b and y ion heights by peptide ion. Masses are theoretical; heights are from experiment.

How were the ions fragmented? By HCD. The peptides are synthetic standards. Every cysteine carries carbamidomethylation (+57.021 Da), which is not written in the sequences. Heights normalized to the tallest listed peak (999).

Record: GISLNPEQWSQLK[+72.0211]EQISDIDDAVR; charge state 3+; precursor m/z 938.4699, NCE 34
171.113 ... 103 [b2]; 175.119 ... 237 [y1]
258.145 ... 148 [b3]; 274.187 ... 33 [y2]
345.224 ... 255 [y3]; 371.229 ... 39 [b4]
460.251 ... 245 [y4]; 485.272 ... 28 [b5]
502.256 ... 32 [y9(2+)]; 575.278 ... 150 [y5]
688.362 ... 280 [y6]; 803.389 ... 219 [y7]
839.426 ... 37 [b8]; 890.421 ... 999 [y8]
1003.505 ... 357 [y9]; 1025.505 ... 34 [b9]
1116.543 ... 34 [y18(2+)]; 1131.564 ... 195 [y10]
1240.596 ... 39 [b11]; 1260.607 ... 329 [y11]
1278.632 ... 36 [y21(2+)]; 1353.680 ... 68 [b12]
1460.723 ... 138 [y12]; 1573.807 ... 60 [y13]

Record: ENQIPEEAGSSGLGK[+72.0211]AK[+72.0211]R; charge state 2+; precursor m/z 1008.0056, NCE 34
175.119 ... 121 [y1]; 244.093 ... 81 [b2]
372.151 ... 367 [b3]; 375.235 ... 21 [y2]
446.272 ... 39 [y3]; 485.235 ... 40 [b4]
703.410 ... 68 [y5]; 765.892 ... 50 [y14(2+)]
816.494 ... 17 [y6]; 873.515 ... 52 [y7]
960.547 ... 61 [y8]; 1047.579 ... 43 [y9]
1104.601 ... 163 [y10]; 1175.638 ... 150 [y11]
1304.680 ... 91 [y12]; 1433.723 ... 36 [y13]
1530.776 ... 999 [y14]; 1643.860 ... 36 [y15]

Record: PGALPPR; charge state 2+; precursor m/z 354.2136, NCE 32
155.081 ... 309 [b2]; 175.119 ... 601 [y1]
226.119 ... 517 [b3]; 241.658 ... 5 [y4(2+)]
272.172 ... 48 [y2]; 305.687 ... 91 [y6(2+)]
339.203 ... 131 [b4]; 369.224 ... 682 [y3]
436.255 ... 69 [b5]; 482.309 ... 199 [y4]
533.308 ... 31 [b6]; 553.346 ... 420 [y5]
610.367 ... 999 [y6]

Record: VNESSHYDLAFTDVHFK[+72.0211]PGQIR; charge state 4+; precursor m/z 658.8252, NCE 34
175.119 ... 169 [y1]; 214.119 ... 194 [b2]
285.672 ... 26 [y5(2+)]; 288.203 ... 60 [y2]
343.161 ... 37 [b3]; 473.283 ... 23 [y4]
527.793 ... 443 [y8(2+)]; 570.336 ... 999 [y5]
577.327 ... 406 [y9(2+)]; 634.841 ... 110 [y10(2+)]
685.365 ... 247 [y11(2+)]; 706.025 ... 79 [y17(3+)]
758.899 ... 330 [y12(2+)]; 764.047 ... 64 [y19(3+)]
770.452 ... 539 [y6]; 794.418 ... 227 [y13(2+)]
807.061 ... 91 [y20(3+)]; 845.075 ... 185 [y21(3+)]
850.960 ... 93 [y14(2+)]; 908.473 ... 157 [y15(2+)]
917.520 ... 975 [y7]; 932.374 ... 115 [b8]
990.005 ... 185 [y16(2+)]; 1045.458 ... 61 [b9]
1054.579 ... 416 [y8]; 1058.534 ... 28 [y17(2+)]
1102.050 ... 45 [y18(2+)]; 1116.496 ... 55 [b10]
1153.648 ... 85 [y9]; 1268.675 ... 91 [y10]
1369.722 ... 52 [y11]; 1479.639 ... 60 [b13]
1516.791 ... 52 [y12]

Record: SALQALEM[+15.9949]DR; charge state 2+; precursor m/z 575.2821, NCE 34
159.076 ... 308 [b2]; 175.119 ... 532 [y1]
272.160 ... 213 [b3]; 290.146 ... 71 [y2]
340.158 ... 71 [y5(2+)]; 400.219 ... 57 [b4]
437.181 ... 129 [y3]; 471.256 ... 53 [b5]
496.247 ... 25 [y8(2+)]; 566.224 ... 356 [y4]
584.340 ... 23 [b6]; 679.308 ... 448 [y5]
750.345 ... 999 [y6]; 878.404 ... 376 [y7]
991.488 ... 73 [y8]

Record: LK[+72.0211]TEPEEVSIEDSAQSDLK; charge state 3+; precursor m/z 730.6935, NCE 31
147.113 ... 390 [y1]; 260.197 ... 366 [y2]
314.207 ... 410 [b2]; 321.179 ... 74 [b5(2+)]
374.695 ... 17 [y7(2+)]; 375.224 ... 134 [y3]
385.700 ... 34 [b6(2+)]; 415.255 ... 161 [b3]
450.221 ... 210 [b7(2+)]; 462.256 ... 298 [y4]
496.730 ... 108 [y9(2+)]; 499.756 ... 86 [b8(2+)]
543.272 ... 219 [b9(2+)]; 544.298 ... 439 [b4]
590.314 ... 199 [y5]; 596.788 ... 11 [y11(2+)]
641.350 ... 53 [b5]; 661.352 ... 188 [y6]
721.849 ... 15 [b12(2+)]; 748.384 ... 261 [y7]
770.393 ... 317 [b6]; 823.891 ... 41 [y15(2+)]
863.411 ... 800 [y8]; 899.436 ... 765 [b7]
908.428 ... 10 [b16(2+)]; 992.453 ... 999 [y9]
998.504 ... 52 [b8]; 1085.536 ... 60 [b9]
1105.537 ... 259 [y10]; 1192.569 ... 465 [y11]
1291.638 ... 31 [y12]; 1420.680 ... 22 [y13]

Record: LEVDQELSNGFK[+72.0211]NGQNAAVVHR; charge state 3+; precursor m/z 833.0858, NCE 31
175.119 ... 349 [y1]; 243.134 ... 999 [b2]
291.180 ... 19 [y5(2+)]; 312.178 ... 367 [y2]
326.698 ... 6 [y6(2+)]; 342.202 ... 112 [b3]
383.720 ... 11 [y7(2+)]; 411.246 ... 445 [y3]
457.229 ... 86 [b4]; 476.260 ... 78 [y9(2+)]
510.315 ... 191 [y4]; 581.352 ... 292 [y5]
585.288 ... 54 [b5]; 652.389 ... 107 [y6]
714.330 ... 147 [b6]; 716.851 ... 15 [b12(2+)]
766.432 ... 195 [y7]; 802.384 ... 23 [b14(2+)]
827.415 ... 38 [b7]; 892.464 ... 3 [y16(2+)]
894.490 ... 84 [y8]; 914.447 ... 39 [b8]
951.512 ... 359 [y9]; 1028.490 ... 19 [b9]
1044.006 ... 12 [b19(2+)]; 1085.511 ... 38 [b10]
1093.540 ... 4 [b20(2+)]; 1232.579 ... 28 [b11]

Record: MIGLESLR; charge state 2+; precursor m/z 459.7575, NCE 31
175.119 ... 132 [y1]; 245.132 ... 164 [b2]
288.203 ... 39 [y2]; 302.153 ... 99 [b3]
309.184 ... 10 [y5(2+)]; 375.235 ... 131 [y3]
394.237 ... 35 [y7(2+)]; 415.237 ... 6 [b4]
504.278 ... 161 [y4]; 617.362 ... 86 [y5]
674.383 ... 999 [y6]; 787.467 ... 195 [y7]